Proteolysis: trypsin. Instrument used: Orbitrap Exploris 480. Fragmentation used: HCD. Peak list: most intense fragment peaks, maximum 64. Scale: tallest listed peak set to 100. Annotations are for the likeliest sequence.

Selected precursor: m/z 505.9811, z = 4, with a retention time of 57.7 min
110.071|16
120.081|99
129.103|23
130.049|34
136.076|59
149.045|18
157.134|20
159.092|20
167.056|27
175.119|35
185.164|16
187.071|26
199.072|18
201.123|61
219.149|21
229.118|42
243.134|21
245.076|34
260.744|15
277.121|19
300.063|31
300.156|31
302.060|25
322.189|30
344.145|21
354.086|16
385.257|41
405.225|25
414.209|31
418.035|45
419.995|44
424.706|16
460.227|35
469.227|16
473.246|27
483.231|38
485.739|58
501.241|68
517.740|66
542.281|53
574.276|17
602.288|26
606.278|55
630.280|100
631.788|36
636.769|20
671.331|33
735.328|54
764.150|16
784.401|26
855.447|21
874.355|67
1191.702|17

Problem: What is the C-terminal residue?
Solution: R (arginine).

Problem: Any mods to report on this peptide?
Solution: Yes, record oxidation on M15.

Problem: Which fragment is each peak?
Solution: 110.07: immonium H, 120.08: immonium F, 175.12: y1, 187.07: internal-EG, 201.12: internal-DL-CO, 229.12: internal-DL, 243.13: internal-LE, 245.08: internal-ED, 300.16: internal-LDA, 322.19: y2, 344.15: internal-DLD, 405.23: y3-CH4SO, 414.21: b4, 424.71: y6 2+, 460.23: y7 2+, 469.23: y3, 473.25: a5, 483.23: b5-H2O, 485.74: y8-CH4SO 2+, 501.24: b5, 517.74: y8 2+, 542.28: y4-CH4SO, 574.28: y9 2+, 602.29: a6, 606.28: y4, 630.28: b6, 631.79: y10 2+, 735.33: y5, 855.45: y7-CH4SO, 874.36: b8

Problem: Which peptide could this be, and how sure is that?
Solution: AREGSEEDLDALEHM(+15.99)FR
Probability correct: 0.99

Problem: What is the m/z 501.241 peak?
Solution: Peak m/z 501.241 -> b5: the first 5 residues (AREGS), charge 1+.